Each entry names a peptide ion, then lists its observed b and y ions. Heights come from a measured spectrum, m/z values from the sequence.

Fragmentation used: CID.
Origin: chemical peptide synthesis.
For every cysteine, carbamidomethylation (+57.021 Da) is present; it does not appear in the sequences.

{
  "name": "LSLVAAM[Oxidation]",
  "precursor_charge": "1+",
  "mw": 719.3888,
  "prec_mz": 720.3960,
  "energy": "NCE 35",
  "mz": [237.090, 308.127, 314.207, 407.196, 413.276, 484.313, 520.280, 555.350, 607.312],
  "abundance": [9, 52, 6, 27, 9, 45, 27, 100, 26],
  "assignment": ["y2+", "y3+", "b3+", "y4+", "b4+", "b5+", "y5+", "b6+", "y6+"]
}

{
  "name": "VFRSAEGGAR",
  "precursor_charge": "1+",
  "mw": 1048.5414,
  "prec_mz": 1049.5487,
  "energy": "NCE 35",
  "mz": [360.199, 403.245, 489.242, 490.277, 560.279, 561.314, 647.311, 690.357, 747.378, 803.412, 804.400, 875.437],
  "abundance": [7, 5, 1, 4, 4, 5, 26, 100, 4, 2, 12, 86],
  "assignment": ["y4+", "b3+", "y5+", "b4+", "y6+", "b5+", "y7+", "b6+", "b7+", "y8+", "b8+", "b9+"]
}

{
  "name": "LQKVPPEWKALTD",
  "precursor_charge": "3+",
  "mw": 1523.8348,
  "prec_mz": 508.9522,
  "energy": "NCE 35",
  "mz": [185.626, 235.092, 242.150, 274.158, 283.687, 332.213, 348.177, 367.198, 370.245, 396.734, 419.214, 469.313, 480.245, 489.774, 528.772, 547.309, 553.821, 566.366, 578.306, 589.340, 642.353, 645.882, 663.419, 696.406, 706.383, 733.388, 792.461, 862.430, 959.483, 1056.536],
  "abundance": [1, 6, 13, 1, 4, 6, 4, 6, 4, 18, 4, 23, 55, 8, 39, 8, 3, 7, 11, 4, 100, 13, 11, 54, 45, 23, 3, 6, 4, 3],
  "assignment": ["b3++", "y2+", "b2+", "y5++", "b5++", "b6++", "y3+", "y6++", "b3+", "b7++", "y4+", "b4+", "y8++", "b8++", "y9++", "y5+", "b9++", "b5+", "y10++", "b10++", "y11++", "b11++", "b6+", "b12++", "y12++", "y6+", "b7+", "y7+", "y8+", "y9+"]
}

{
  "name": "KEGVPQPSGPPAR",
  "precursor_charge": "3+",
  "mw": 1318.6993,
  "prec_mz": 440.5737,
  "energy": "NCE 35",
  "mz": [175.119, 220.634, 249.145, 256.147, 258.145, 320.177, 341.188, 343.209, 368.703, 405.217, 412.219, 414.235, 440.262, 453.743, 489.256, 497.283, 503.277, 511.287, 537.783, 584.315, 596.309, 639.346, 681.368, 823.431],
  "abundance": [2, 3, 3, 2, 3, 44, 100, 4, 7, 3, 28, 29, 2, 12, 2, 18, 1, 6, 2, 5, 4, 52, 43, 2],
  "assignment": ["y1+", "y4++", "y5++", "b5++", "b2+", "b6++", "y7++", "y3+", "b7++", "y8++", "b8++", "b4+", "y4+", "y9++", "b10++", "y5+", "y10++", "b5+", "b11++", "y6+", "y12++", "b6+", "y7+", "b8+"]
}

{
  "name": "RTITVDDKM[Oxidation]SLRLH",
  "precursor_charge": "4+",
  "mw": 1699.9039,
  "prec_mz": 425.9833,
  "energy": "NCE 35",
  "mz": [156.077, 236.648, 258.156, 269.161, 269.677, 300.841, 313.193, 339.183, 371.240, 377.526, 386.710, 410.548, 444.231, 450.758, 472.288, 478.257, 508.271, 515.952, 538.346, 565.785, 571.356, 582.290, 615.319, 625.378, 665.843, 686.383, 772.413, 801.410],
  "abundance": [6, 1, 2, 1, 2, 12, 2, 100, 18, 12, 5, 86, 5, 7, 28, 5, 12, 7, 1, 66, 7, 2, 22, 3, 5, 29, 2, 3],
  "assignment": ["y1+", "b4++", "b2+", "y2+", "y4++", "y7+++", "y5++", "y8+++", "b3+", "y9+++", "y6++", "y10+++", "y11+++", "y7++", "b4+", "b12+++", "y8++", "b13+++", "y4+", "y9++", "b5+", "b10++", "y10++", "y5+", "y11++", "b6+", "y6+", "b7+"]
}

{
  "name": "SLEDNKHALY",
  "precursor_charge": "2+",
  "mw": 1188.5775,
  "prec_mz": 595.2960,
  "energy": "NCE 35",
  "mz": [182.081, 201.123, 295.165, 330.166, 366.202, 373.203, 412.698, 430.717, 445.193, 448.217, 495.238, 503.261, 504.759, 551.780, 559.236, 631.356, 687.331, 745.399, 824.390, 860.426, 895.427, 989.469, 1008.511],
  "abundance": [4, 13, 12, 4, 1, 2, 9, 2, 5, 50, 28, 5, 100, 4, 3, 4, 2, 10, 1, 14, 25, 14, 2],
  "assignment": ["y1+", "b2+", "y2+", "b3+", "y3+", "y6++", "b7++", "y7++", "b4+", "b8++", "y8++", "y4+", "b9++", "y9++", "b5+", "y5+", "b6+", "y6+", "b7+", "y7+", "b8+", "y8+", "b9+"]
}

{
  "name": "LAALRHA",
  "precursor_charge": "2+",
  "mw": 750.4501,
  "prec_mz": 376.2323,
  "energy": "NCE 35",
  "mz": [185.128, 227.114, 248.653, 256.166, 284.172, 319.690, 331.708, 383.215, 496.299, 525.351, 567.336, 638.373, 662.410],
  "abundance": [37, 5, 3, 13, 75, 50, 53, 14, 27, 8, 100, 18, 2],
  "assignment": ["b2+", "y2+", "y4++", "b3+", "y5++", "y6++", "b6++", "y3+", "y4+", "b5+", "y5+", "y6+", "b6+"]
}

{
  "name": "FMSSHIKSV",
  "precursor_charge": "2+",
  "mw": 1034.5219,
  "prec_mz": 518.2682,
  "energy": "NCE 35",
  "mz": [205.118, 279.116, 292.182, 333.213, 366.148, 379.214, 416.213, 444.734, 446.297, 459.729, 583.356, 590.239, 670.388, 703.323, 757.420, 831.418, 888.461, 918.450],
  "abundance": [18, 22, 3, 18, 5, 24, 8, 15, 15, 50, 11, 12, 13, 33, 100, 39, 6, 2],
  "assignment": ["y2+", "b2+", "y5++", "y3+", "b3+", "y7++", "b7++", "y8++", "y4+", "b8++", "y5+", "b5+", "y6+", "b6+", "y7+", "b7+", "y8+", "b8+"]
}

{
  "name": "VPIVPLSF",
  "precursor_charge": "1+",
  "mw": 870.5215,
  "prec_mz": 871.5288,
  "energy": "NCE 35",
  "mz": [253.118, 310.213, 366.202, 409.281, 463.255, 506.334, 562.324, 619.418, 675.408, 706.450, 772.460],
  "abundance": [3, 12, 2, 23, 100, 1, 25, 16, 3, 27, 18],
  "assignment": ["y2+", "b3+", "y3+", "b4+", "y4+", "b5+", "y5+", "b6+", "y6+", "b7+", "y7+"]
}

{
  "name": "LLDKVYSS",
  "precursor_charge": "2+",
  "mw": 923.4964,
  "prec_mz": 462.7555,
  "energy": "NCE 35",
  "mz": [193.082, 227.175, 342.202, 356.145, 406.213, 410.234, 455.214, 470.297, 569.366, 583.309, 698.336, 732.429, 811.420, 819.461],
  "abundance": [6, 30, 3, 4, 2, 5, 1, 2, 5, 4, 100, 15, 7, 11],
  "assignment": ["y2+", "b2+", "b3+", "y3+", "y7++", "b7++", "y4+", "b4+", "b5+", "y5+", "y6+", "b6+", "y7+", "b7+"]
}

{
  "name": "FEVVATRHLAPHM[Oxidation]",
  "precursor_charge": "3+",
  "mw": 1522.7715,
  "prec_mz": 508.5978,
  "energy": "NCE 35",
  "mz": [166.053, 277.118, 292.647, 303.112, 361.176, 376.187, 400.165, 402.224, 439.227, 471.202, 475.255, 489.751, 525.269, 527.296, 562.814, 574.803, 584.286, 611.341, 624.338, 679.870, 688.859, 721.345, 803.441, 940.500, 1124.621],
  "abundance": [3, 40, 4, 4, 3, 10, 19, 2, 3, 17, 5, 26, 33, 9, 7, 46, 3, 2, 100, 34, 26, 2, 3, 1, 2],
  "assignment": ["y1+", "b2+", "y5++", "y2+", "y6++", "b3+", "y3+", "b7++", "y7++", "y4+", "b4+", "y8++", "y9++", "b9++", "b10++", "y10++", "y5+", "b11++", "y11++", "b12++", "y12++", "y6+", "b7+", "b8+", "b10+"]
}

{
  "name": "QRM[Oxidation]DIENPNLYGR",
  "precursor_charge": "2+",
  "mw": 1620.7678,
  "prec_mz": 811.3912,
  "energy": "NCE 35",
  "mz": [547.229, 719.383, 747.362, 789.356, 833.426, 962.469, 1075.553],
  "abundance": [38, 25, 25, 50, 62, 12, 100],
  "assignment": ["b4+", "y6+", "y12++", "b6+", "y7+", "y8+", "y9+"]
}